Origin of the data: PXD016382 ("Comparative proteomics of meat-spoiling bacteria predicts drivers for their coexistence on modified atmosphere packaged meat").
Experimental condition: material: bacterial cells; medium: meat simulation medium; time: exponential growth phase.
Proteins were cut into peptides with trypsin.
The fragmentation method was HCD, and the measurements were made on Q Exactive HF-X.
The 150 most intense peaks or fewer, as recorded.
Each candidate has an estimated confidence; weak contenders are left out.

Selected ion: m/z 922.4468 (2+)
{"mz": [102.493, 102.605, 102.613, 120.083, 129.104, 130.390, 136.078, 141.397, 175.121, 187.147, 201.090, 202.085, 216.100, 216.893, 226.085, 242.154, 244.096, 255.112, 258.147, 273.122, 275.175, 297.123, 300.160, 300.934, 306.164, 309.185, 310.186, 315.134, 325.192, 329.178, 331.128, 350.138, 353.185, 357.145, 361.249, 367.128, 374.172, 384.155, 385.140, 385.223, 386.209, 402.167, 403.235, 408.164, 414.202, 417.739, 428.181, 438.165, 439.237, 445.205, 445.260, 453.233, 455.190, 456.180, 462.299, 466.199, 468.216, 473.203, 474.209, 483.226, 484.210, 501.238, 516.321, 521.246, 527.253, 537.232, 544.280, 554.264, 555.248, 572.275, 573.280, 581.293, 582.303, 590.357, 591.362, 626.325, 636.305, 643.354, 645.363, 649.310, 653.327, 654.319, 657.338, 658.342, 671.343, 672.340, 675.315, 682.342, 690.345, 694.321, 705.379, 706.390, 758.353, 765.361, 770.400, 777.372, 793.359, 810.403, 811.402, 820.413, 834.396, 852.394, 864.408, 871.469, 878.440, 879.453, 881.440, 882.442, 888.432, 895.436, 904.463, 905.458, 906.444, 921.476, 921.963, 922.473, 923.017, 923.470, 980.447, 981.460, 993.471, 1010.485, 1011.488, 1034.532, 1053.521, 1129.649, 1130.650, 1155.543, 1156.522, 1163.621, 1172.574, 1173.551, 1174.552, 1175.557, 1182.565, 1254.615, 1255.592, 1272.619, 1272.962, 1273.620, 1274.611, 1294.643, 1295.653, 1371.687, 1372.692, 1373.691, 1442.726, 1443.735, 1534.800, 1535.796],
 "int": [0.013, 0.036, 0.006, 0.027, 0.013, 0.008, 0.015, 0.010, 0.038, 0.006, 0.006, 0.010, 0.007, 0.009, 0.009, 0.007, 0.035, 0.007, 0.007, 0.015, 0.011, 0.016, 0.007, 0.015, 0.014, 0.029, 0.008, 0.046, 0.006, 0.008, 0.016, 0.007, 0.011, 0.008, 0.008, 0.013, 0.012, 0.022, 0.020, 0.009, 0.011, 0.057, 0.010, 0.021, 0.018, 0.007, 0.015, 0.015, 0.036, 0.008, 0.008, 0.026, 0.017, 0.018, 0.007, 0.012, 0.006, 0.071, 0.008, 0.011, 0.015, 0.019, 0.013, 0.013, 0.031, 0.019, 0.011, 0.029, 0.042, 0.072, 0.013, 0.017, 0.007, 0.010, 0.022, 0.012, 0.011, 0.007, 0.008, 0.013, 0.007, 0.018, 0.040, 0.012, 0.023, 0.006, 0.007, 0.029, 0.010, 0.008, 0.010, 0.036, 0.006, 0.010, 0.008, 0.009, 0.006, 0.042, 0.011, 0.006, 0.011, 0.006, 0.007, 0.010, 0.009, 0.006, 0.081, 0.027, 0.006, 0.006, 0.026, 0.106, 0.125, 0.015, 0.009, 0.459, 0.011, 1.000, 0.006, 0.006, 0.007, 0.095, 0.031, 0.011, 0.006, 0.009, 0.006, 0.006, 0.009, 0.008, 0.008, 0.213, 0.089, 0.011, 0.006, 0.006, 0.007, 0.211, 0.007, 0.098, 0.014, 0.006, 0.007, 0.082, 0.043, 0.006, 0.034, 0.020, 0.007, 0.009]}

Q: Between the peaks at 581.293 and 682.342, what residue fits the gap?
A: The gap comes to 101.049. The residue that fits is threonine (T), residue mass 101.048.

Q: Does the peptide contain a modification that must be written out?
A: Negative.

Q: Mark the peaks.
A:
175.121: y1 +R
306.164: y2 +M
453.233: y3 +F
581.293: y4 +Q
682.342: y5 +T
810.403: y6 +Q
881.440: y7 +A
1010.485: y8 +E
1173.551: y9 +Y
1272.619: y10 +V
1371.687: y11 +V
1442.726: y12 +A
273.122: b3 +ASN
402.167: b4 +E
473.203: b5 +A
572.275: b6 +V
671.343: b7 +V
864.408: y7-NH3
1155.543: y9-H2O
1156.522: y9-NH3
1254.615: y10-H2O
1255.592: y10-NH3
255.112: b3-H2O
384.155: b4-H2O
385.140: b4-NH3
455.190: b5-H2O
456.180: b5-NH3
554.264: b6-H2O
555.248: b6-NH3
653.327: b7-H2O
654.319: b7-NH3
374.172: a4
544.280: a6
201.090: int(EA)
202.085: int(SN)
216.100: int(NE-CO)
226.085: int(NE-H2O)
244.096: int(NE)
297.123: int(NEA-H2O)
300.160: int(EAV)
315.134: int(NEA)
331.128: int(SNE)
414.202: int(NEAV)
120.083: immonium F
136.078: immonium Y
474.209: b5 iso1
573.280: b6 iso1
672.340: b7 iso1
811.402: y6 iso1
882.442: y7 iso1
1011.488: y8 iso1
1174.552: y9 iso1
1175.557: y9 iso2
1273.620: y10 iso1
1372.692: y11 iso1
1373.691: y11 iso2
1443.735: y12 iso1

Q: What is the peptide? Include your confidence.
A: ASNEAVVYEAQTQFMR
Certainty: 99%

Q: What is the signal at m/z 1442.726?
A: The ion at m/z 1442.726 is y12, corresponding to the last 12 residues (AVVYEAQTQFMR), charge 1+.